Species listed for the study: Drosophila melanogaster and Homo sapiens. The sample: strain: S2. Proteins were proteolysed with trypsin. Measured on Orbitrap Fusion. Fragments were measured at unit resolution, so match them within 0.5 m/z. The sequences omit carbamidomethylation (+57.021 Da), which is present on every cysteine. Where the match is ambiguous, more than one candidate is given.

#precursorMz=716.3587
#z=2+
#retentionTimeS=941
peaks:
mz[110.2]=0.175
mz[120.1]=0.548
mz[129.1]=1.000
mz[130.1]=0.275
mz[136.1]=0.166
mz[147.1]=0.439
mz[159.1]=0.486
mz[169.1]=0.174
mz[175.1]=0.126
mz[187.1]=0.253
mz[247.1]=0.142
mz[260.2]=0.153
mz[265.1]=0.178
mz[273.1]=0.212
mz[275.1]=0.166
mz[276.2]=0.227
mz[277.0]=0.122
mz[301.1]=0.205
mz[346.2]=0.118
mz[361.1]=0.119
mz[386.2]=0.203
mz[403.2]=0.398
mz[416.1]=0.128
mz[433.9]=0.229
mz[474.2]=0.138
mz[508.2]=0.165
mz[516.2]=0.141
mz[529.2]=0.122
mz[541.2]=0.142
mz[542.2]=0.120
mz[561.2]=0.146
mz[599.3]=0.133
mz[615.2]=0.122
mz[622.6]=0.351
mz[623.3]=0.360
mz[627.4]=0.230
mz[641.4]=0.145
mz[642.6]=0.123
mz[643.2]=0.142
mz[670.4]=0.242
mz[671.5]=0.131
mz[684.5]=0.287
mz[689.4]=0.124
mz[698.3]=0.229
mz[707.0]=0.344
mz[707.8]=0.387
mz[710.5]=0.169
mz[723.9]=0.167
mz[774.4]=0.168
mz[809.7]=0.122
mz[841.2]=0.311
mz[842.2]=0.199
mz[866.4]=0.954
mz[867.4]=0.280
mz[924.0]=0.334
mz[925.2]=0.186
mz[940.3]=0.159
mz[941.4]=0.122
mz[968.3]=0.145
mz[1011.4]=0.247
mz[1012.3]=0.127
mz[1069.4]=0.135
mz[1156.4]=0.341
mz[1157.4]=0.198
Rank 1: M[Oxidation]PACNVQVLGAQK
How sure: very high, 99%
Mods: oxidation on M1
Elemental formula: C59H102N18O19S2
Precursor mass error: +1.3 ppm
Cleavages seen: 6 of 12
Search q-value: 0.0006
Organism: Drosophila melanogaster
Observed mass: 1430.703 Da
What each peak is:
a1 120.1
y1-H2O 129.1
y1 147.1
y2 275.1
y3 346.2
y4-NH3 386.2
y4 403.2
y5 516.2
b6 689.4
p-H2O++ 707.8
b9-H2O 1011.4
b9-H2O 13C 1012.3
b10-NH3 1069.4